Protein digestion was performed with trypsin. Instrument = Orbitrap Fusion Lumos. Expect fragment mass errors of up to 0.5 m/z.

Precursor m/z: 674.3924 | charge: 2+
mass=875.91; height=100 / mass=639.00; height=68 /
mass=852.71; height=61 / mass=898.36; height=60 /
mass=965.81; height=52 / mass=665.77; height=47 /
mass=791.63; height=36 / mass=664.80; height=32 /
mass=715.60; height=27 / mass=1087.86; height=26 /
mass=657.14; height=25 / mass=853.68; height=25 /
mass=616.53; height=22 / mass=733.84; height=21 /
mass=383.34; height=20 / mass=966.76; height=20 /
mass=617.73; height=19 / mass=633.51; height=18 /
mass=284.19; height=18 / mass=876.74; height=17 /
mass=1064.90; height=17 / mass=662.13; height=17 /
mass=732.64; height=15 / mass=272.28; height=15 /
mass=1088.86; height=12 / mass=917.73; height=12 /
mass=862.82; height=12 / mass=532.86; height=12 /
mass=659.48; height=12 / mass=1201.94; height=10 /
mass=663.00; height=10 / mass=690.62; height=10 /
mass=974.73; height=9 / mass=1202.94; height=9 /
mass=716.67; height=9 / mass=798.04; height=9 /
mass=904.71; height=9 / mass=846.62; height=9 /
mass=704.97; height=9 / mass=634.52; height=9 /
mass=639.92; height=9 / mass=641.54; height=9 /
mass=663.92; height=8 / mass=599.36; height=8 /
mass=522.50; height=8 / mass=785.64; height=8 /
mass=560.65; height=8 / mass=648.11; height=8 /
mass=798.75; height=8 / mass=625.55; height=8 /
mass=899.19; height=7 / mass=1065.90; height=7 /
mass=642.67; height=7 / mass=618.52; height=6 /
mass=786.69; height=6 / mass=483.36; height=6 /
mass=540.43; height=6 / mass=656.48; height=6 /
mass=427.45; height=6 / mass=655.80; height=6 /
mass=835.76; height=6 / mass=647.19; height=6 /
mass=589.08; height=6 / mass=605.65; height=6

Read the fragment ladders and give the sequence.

The precursor at m/z 674.3924, charge 2+, has a neutral mass of 1346.770 Da.

From the C-terminus, the y series, with water plus one proton (19.018) as its origin:
y? 616.53: +597.51 = an open gap
y? 715.60: +99.07 = V
y? 852.71: +137.11 = H
y? 965.81: +113.10 = L/I
y? 1064.90: +99.09 = V
What is left from the last y ion to MH+: 282.88 = a gap that could be P + W

Reading from the N-terminal end, the b series starts at a proton (1.007):
b? 284.19: +283.18 = a gap that could be P + W
b? 383.34: +99.15 = V
b? 633.51: +250.17 = a gap that could be C + F, or C + M(+15.99), or H + L/I, or S + Y
b? 732.64: +99.13 = V
b? 846.62: +113.98 = N
b? 917.73: +71.11 = A
b? 974.73: +57.00 = G
b? 1087.86: +113.13 = L/I
b? 1201.94: +114.08 = N
Delta mass, final b ion to full peptide (MH+ minus water): 127.83 = K/Q

These steps get as far as [283.18]VLHVNAGLN(K/Q), leaving the gaps open. I and L are not distinguished.

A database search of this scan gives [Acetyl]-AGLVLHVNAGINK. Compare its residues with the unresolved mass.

283.18 = [Acetyl]-AGL (calculated 283.153)
Peptide mass: 1346.767 Da (calculated).

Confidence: 99%
Interpreted peaks: 852.71 = y8, 965.81 = y9, 665.77 = precursor-H2O^2+, 715.60 = y7, 1087.86 = b11, 853.68 = y8 13C, 616.53 = y6, 383.34 = b4, 966.76 = y9 13C, 633.51 = b6, 284.19 = b3, 1064.90 = y10, 732.64 = b7, 1088.86 = b11 13C, 917.73 = b9, 1201.94 = b12, 974.73 = b10, 1202.94 = b12 13C, 716.67 = y7 13C, 846.62 = b8, 634.52 = b6 13C, 1065.90 = y10 13C, 483.36 = y9^2+, 835.76 = y8-NH3, 605.65 = a6